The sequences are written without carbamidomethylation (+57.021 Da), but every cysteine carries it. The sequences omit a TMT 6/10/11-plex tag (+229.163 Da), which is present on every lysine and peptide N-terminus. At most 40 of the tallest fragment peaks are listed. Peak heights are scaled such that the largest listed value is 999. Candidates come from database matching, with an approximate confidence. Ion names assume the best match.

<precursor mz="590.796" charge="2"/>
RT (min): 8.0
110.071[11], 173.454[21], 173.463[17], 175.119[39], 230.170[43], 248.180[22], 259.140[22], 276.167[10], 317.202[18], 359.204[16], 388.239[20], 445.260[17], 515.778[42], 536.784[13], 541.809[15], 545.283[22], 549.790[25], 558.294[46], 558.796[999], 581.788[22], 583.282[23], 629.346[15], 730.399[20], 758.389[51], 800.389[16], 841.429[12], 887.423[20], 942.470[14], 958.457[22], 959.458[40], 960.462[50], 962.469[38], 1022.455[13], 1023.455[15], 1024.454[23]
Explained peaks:
  175.119 y1 +R
  276.167 y2 +T
  317.202 b1 +S
  388.239 b2 +A
  445.260 b3 +G
  629.346 b5 +PS
  758.389 b6 +E
  259.140 y2-NH3
  359.204 y3-CH4SO
  800.389 y8-CH4SO
  841.429 b7-CH4SO
  942.470 b8-CH4SO
  558.796 parent-CH4SO++
  581.788 parent-H2O++
  230.170 whole tag
Suggested sequence: SAGPSEM(+15.99)TR
Match probability: 90%
Cleavages seen: 7 of 8 | Species: Homo sapiens | Order not shown by the fragments: P4-S5

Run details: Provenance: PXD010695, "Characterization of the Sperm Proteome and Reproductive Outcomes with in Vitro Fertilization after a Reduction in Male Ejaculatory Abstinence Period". organism=Homo sapiens. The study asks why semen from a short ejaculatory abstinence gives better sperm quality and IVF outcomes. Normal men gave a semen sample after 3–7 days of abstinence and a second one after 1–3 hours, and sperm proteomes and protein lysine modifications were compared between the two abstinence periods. Sample conditions: material: sperm from semen; clinical group: normal. Digestion was done with trypsin. Instrument: Orbitrap Fusion (fragmentation by HCD).